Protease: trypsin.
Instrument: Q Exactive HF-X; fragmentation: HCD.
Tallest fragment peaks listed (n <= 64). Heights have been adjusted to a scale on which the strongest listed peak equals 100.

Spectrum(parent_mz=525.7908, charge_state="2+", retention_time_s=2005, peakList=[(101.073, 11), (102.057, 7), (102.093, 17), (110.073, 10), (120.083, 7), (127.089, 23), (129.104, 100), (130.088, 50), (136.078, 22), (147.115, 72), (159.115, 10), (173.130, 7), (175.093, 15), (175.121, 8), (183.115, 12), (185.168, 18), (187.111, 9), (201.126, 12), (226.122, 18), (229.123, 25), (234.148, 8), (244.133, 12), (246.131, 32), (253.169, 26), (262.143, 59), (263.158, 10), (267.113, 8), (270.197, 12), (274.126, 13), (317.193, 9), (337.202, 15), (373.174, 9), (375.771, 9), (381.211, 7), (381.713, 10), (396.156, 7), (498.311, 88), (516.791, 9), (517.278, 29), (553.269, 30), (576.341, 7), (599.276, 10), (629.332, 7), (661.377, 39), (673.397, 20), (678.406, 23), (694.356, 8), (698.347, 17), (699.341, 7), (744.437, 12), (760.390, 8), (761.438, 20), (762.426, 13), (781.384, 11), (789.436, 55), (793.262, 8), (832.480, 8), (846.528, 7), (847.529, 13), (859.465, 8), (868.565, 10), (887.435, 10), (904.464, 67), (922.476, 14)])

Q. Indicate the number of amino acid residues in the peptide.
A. The peptide is 8 residues long.

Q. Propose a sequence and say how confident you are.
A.
  LRLDYQDK, firm, 99%

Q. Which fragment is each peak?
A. y1 at 147.115, y2 at 262.143, y4 at 553.269, y6 at 781.384, b2 at 270.197, b4 at 498.311, b5 at 661.377, b6 at 789.436, b7 at 904.464, y1-H2O at 129.104, y1-NH3 at 130.088, y2-H2O at 244.133, y3-NH3 at 373.174, b2-NH3 at 253.169, b7-NH3 at 887.435, a6 at 761.438, parent-NH3²⁺ at 517.278, int. LD-CO at 201.126, int. LD at 229.123, Imm-Q at 101.073, Imm-Y at 136.078